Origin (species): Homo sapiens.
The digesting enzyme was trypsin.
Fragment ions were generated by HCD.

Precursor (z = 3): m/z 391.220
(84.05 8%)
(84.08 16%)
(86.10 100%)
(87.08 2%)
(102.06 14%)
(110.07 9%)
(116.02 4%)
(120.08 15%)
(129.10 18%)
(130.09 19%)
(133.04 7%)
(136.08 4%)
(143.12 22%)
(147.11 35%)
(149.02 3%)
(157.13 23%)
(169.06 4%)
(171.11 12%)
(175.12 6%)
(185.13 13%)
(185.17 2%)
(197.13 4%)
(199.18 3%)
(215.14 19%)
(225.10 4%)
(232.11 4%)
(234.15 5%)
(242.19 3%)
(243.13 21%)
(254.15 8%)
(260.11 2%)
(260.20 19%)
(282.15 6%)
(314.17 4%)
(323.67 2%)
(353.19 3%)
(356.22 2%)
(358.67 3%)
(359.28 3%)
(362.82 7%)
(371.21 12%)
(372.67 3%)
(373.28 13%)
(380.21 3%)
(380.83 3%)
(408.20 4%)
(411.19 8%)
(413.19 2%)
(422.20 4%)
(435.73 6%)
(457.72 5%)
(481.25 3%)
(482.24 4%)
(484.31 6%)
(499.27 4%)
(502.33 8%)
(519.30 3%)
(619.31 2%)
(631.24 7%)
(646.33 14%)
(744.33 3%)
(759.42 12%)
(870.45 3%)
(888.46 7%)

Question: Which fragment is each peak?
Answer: 147.11 (y1 +K), 234.15 (y2 +S), 371.21 (y3 +H), 499.27 (y4 +Q), 646.33 (y5 +F), 323.67 (y5²⁺), 759.42 (y6 +I), 380.21 (y6²⁺), 888.46 (y7 +E), 171.11 (b2 +VA), 129.10 (y1-H2O), 130.09 (y1-NH3), 353.19 (y3-H2O), 481.25 (y4-H2O), 482.24 (y4-NH3), 870.45 (y7-H2O), 435.73 (y7-H2O²⁺), 143.12 (a2), 157.13 (int AL-CO), 185.13 (int AL), 215.14 (int LE-CO), 225.10 (int HS), 243.13 (int LE), 314.17 (int ALE), 356.22 (int LEI), 413.19 (int FQH), 84.05 (imm. E-H2O), 84.08 (imm. K-NH3), 86.10 (imm. L/I), 102.06 (imm. E), 110.07 (imm. H), 120.08 (imm. F)

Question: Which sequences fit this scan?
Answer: VALEIFQHSK (secure, 99%)